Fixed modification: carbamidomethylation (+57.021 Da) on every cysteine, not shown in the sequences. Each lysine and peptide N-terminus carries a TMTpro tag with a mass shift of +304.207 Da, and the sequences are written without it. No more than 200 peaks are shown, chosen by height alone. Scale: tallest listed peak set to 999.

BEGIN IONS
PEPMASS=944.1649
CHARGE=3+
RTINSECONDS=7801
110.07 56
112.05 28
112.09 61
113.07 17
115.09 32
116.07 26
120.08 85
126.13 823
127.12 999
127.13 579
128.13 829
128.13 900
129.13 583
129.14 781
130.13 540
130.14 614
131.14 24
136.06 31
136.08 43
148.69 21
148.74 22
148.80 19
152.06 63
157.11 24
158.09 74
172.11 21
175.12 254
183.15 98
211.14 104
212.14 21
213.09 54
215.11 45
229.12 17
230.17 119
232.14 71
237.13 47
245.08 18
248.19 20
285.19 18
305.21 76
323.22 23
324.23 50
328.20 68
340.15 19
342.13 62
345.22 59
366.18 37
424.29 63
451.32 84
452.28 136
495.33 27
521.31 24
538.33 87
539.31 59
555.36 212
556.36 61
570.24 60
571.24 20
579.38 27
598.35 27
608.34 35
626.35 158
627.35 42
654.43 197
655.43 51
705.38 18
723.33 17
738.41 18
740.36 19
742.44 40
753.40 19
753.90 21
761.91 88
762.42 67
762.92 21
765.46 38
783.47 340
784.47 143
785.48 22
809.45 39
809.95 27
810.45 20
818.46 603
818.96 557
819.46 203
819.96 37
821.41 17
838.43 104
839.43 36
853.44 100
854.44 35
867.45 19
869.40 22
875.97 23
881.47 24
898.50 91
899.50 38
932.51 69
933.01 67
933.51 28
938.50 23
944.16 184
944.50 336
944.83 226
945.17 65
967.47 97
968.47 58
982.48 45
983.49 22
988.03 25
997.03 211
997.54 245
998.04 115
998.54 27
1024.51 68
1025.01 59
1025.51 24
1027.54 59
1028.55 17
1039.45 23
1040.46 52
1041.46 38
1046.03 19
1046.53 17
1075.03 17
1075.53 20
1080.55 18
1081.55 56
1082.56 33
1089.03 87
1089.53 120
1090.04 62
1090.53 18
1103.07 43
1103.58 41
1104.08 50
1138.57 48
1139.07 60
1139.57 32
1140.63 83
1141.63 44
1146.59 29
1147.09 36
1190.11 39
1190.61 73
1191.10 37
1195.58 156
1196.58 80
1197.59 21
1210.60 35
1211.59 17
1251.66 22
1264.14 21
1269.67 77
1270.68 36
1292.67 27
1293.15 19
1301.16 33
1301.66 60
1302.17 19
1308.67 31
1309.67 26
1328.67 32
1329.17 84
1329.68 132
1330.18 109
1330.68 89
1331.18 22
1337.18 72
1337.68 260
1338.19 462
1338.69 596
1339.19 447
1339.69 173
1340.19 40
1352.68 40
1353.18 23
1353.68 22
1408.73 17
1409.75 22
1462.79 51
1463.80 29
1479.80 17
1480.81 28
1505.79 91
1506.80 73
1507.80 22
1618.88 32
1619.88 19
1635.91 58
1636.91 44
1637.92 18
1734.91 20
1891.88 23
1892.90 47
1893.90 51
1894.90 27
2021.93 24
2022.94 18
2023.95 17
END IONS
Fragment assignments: 175.12 is y_1 +R; 232.14 is y_2 +G; 345.22 is y_3 +L; 555.36 is y_5 +PI; 654.43 is y_6 +V; 783.47 is y_7 +E; 898.50 is y_8 +D; 1027.54 is y_9 +E; 1140.63 is y_10 +L; 1269.67 is y_11 +E; 761.91 is y_13^2+ +PR; 1635.91 is y_14 +L; 818.46 is y_14^2+; 875.97 is y_15^2+ +D; 932.51 is y_16^2+ +I; 997.03 is y_17^2+ +E; 1103.07 is y_19^2+ +PD; 1146.59 is y_20^2+ +S; 1190.11 is y_21^2+ +S; 452.28 is b_1 +F; 539.31 is b_2 +S; 626.35 is b_3 +S; 838.43 is b_5 +PD; 967.47 is b_6 +E; 1080.55 is b_7 +I; 1195.58 is b_8 +D; 1308.67 is b_9 +L; 1024.51 is b_15^2+; 1089.03 is b_16^2+ +E; 1138.57 is b_17^2+ +V; 157.11 is y_1-H2O; 158.09 is y_1-NH3; 215.11 is y_2-NH3; 328.20 is y_3-NH3; 538.33 is y_5-NH3; 765.46 is y_7-H2O; 881.47 is y_8-NH3; 1251.66 is y_11-H2O; 1505.79 is y_13-NH3; 753.40 is y_13-NH3^2+; 1618.88 is y_14-NH3; 809.45 is y_14-H2O^2+; 867.45 is y_15-NH3^2+; 988.03 is y_17-H2O^2+; 1046.03 is y_18-NH3^2+; 521.31 is b_2-H2O; 608.34 is b_3-H2O; 424.29 is a_1; 598.35 is a_3; 938.50 is prec-NH3^3+; 944.16 is prec^3+; 183.15 is internal LP-CO; 211.14 is internal LP; 213.09 is internal PD; 229.12 is internal ID; 245.08 is internal DE; 324.23 is internal PIL; 342.13 is internal PDE; 570.24 is internal PDEID; 740.36 is internal PRELED; 112.09 is imm R-NH3; 120.08 is imm F; 305.21 is tag ion; 126.13 is reporter; 127.12 is reporter; 127.13 is reporter; 128.13 is reporter; 128.13 is reporter; 129.13 is reporter; 129.14 is reporter; 130.13 is reporter; 130.14 is reporter; 131.14 is reporter; 556.36 is y_5 M+1; 571.24 is internal PDEID M+1; 627.35 is b_3 M+1; 655.43 is y_6 M+1; 753.90 is y_13-NH3^2+ M+1; 762.42 is y_13^2+ M+1; 762.92 is y_13^2+ M+2; 784.47 is y_7 M+1; 785.48 is y_7 M+2; 809.95 is y_14-H2O^2+ M+1; 810.45 is y_14-H2O^2+ M+2; 818.96 is y_14^2+ M+1; 819.46 is y_14^2+ M+2; 819.96 is y_14^2+ M+3; 839.43 is b_5 M+1; 899.50 is y_8 M+1; 933.01 is y_16^2+ M+1; 933.51 is y_16^2+ M+2; 944.50 is prec^3+ M+1; 944.83 is prec^3+ M+2; 945.17 is prec^3+ M+3; 968.47 is b_6 M+1; 997.54 is y_17^2+ M+1; 998.04 is y_17^2+ M+2; 998.54 is y_17^2+ M+3; 1025.01 is b_15^2+ M+1; 1025.51 is b_15^2+ M+2; 1028.55 is y_9 M+1; 1046.53 is y_18-NH3^2+ M+1; 1089.53 is b_16^2+ M+1; 1090.04 is b_16^2+ M+2; 1090.53 is b_16^2+ M+3; 1103.58 is y_19^2+ M+1; 1104.08 is y_19^2+ M+2; 1139.07 is b_17^2+ M+1; 1139.57 is b_17^2+ M+2; 1141.63 is y_10 M+1; 1147.09 is y_20^2+ M+1; 1190.61 is y_21^2+ M+1; 1191.10 is y_21^2+ M+2; 1196.58 is b_8 M+1; 1197.59 is b_8 M+2; 1270.68 is y_11 M+1; 1309.67 is b_9 M+1; 1506.80 is y_13-NH3 M+1; 1507.80 is y_13-NH3 M+2; 1619.88 is y_14-NH3 M+1; 1636.91 is y_14 M+1; 1637.92 is y_14 M+2
Putative IDs:
1. FSSPDEIDLPRELEDEVPILGR (very high, 99%)
Mods: only the fixed ones
Formula: C119[13C]7H201N29[15N]2O42
Precursor error: +0.3 ppm
Matched intensity: 77%
Bond coverage: 18 of 21
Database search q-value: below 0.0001
From protein: Transport and Golgi organization protein 1 homolog (MIA3, Q5JRA6)
Protein positions: 632-653
Organism: Homo sapiens
Neutral mass: 2829.473 Da
Stretches of unproven order: P4-D5, P10-R11, P18-I19

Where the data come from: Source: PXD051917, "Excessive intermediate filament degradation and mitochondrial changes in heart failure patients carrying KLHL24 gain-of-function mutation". The sample derives from Homo sapiens. The digesting enzyme was trypsin. How were the spectra acquired? On Orbitrap Exploris 480, using HCD.